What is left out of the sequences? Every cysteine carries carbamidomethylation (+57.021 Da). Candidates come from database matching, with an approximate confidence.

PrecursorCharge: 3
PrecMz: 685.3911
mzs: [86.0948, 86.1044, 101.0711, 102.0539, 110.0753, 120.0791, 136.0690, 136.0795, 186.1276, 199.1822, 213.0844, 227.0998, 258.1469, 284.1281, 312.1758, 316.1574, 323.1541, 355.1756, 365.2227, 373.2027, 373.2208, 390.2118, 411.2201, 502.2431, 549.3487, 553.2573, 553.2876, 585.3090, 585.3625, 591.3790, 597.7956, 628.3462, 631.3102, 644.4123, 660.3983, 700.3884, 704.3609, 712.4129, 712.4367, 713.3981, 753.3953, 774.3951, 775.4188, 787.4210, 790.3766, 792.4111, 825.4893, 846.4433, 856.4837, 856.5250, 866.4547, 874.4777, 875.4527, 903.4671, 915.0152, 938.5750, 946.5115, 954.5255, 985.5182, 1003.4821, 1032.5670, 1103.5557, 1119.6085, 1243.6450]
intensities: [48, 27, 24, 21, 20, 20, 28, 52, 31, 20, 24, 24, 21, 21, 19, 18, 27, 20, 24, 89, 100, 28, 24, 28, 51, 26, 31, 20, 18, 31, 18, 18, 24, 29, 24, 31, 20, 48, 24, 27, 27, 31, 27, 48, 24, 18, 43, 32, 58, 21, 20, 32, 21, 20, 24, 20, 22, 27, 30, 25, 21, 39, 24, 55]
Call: ILPPGLLAYLESSDLVPEK
How sure: 90%
Other contenders: none
Mods: none
Elemental formula: C96H156N20O29
Monoisotopic mass: 2053.1347 Da
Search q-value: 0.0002
Source protein: DnaJ homolog subfamily C member 13 (DNAJC13, O75165)
Order not fixed by the main ion series: I1-L6, L7-Y9, E11-S12, L15-V16, P17-K19
Assignments: 373.2027 [y3], 86.0948 [L/I immonium], 787.4210 [y7], 700.3884 [y6], 591.3790 [b6], 502.2431 [y9^2], 1003.4821 [y9], 631.3102 [y11-18^2], 258.1469 [y2-18], 102.0539 [E immonium], 199.1822 [a2], 938.5750 [b9], 585.3625 [y5]

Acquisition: The analysed material came from Homo sapiens. Tryptic digest of 4 µg cell lysate injected directly on a 2 m, 100 µm i.d. monolithic silica C18 capillary column; 8 h gradient at 500 nL/min; TripleTOF 5600; UniProt search, 1% FDR. Cleavage enzyme: trypsin. The instrument in this experiment was TripleTOF 5600.